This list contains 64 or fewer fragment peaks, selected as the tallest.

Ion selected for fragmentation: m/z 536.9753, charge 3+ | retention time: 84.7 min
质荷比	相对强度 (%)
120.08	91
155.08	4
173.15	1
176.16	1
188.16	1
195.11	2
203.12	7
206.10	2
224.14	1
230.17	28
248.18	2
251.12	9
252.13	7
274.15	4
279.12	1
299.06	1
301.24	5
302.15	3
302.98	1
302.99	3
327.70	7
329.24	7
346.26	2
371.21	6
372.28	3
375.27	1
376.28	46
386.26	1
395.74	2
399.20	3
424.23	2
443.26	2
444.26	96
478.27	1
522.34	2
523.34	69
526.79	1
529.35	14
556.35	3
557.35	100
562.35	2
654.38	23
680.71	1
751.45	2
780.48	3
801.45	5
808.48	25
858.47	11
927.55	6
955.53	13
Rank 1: [TMT6plex]-VDLPPGFMFK[TMT6plex] (99%)
Modified residues: a TMT 6/10/11-plex tag on the N-terminus and a TMT 6/10/11-plex tag on K10; Chemical formula: C72[13C]8H123N13[15N]2O17S; Error: -6.9 ppm; Cleavages seen: 9 of 9; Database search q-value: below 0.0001; Protein's organism: Equus caballus; Order not fixed by the main ion series: none
Ions assigned: immonium F 120.08; internal PG 155.08; internal PP 195.11; intact tag 230.17; internal FM-CO 251.12; internal PPG 252.13; internal FM 279.12; a1 301.24; internal PGF 302.15; b1 329.24; y1 376.28; internal PPGF 399.20; b2 444.26; y6^2+ 478.27; y2 523.34; y7^2+ 526.79; a3 529.35; b3 557.35; y3 654.38; b5 751.45; a6 780.48; y4 801.45; b6 808.48; y5 858.47

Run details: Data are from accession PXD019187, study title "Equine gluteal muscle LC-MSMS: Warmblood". This sample is of Equus caballus origin. Conditions of this sample: strain: Warmblood; material: gluteus medius muscle; mixed groups: myofibrillar myopathy and control horses in one TMT10 set; extract: RIPA buffer protein extract, tryptic peptides. Proteins were cut into peptides with trypsin. Instrument of acquisition: Q Exactive HF.